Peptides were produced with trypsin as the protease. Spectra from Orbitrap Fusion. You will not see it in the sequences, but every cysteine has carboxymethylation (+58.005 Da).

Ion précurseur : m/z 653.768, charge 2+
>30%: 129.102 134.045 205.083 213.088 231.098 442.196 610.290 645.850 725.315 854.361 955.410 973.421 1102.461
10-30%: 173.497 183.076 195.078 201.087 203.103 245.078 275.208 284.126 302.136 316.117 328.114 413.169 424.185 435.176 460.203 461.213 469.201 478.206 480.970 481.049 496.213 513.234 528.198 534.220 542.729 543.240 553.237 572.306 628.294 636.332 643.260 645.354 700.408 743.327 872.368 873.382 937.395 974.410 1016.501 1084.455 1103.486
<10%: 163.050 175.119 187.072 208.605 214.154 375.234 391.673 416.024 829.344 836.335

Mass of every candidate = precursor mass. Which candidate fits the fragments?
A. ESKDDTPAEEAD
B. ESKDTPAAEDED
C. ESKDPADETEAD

Result: C, ESKDPADETEAD.

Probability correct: 99%
Ion assignments: 134.045 -> y1; 205.083 -> y2; 435.176 -> y4; 460.203 -> b4; 628.294 -> b6; 743.327 -> b7; 872.368 -> b8; 973.421 -> b9; 1102.461 -> b10; 187.072 -> y2-H2O; 316.117 -> y3-H2O; 442.196 -> b4-H2O; 610.290 -> b6-H2O; 725.315 -> b7-H2O; 854.361 -> b8-H2O; 955.410 -> b9-H2O; 478.206 -> b9-H2O++; 1084.455 -> b10-H2O; 542.729 -> b10-H2O++; 183.076 -> int EA-H2O; 201.087 -> int EA; 203.103 -> int ET-CO; 213.088 -> int DP; 231.098 -> int ET; 245.078 -> int DE; 284.126 -> int DPA; 302.136 -> int TEA; 413.169 -> int PADE; 643.260 -> int PADETE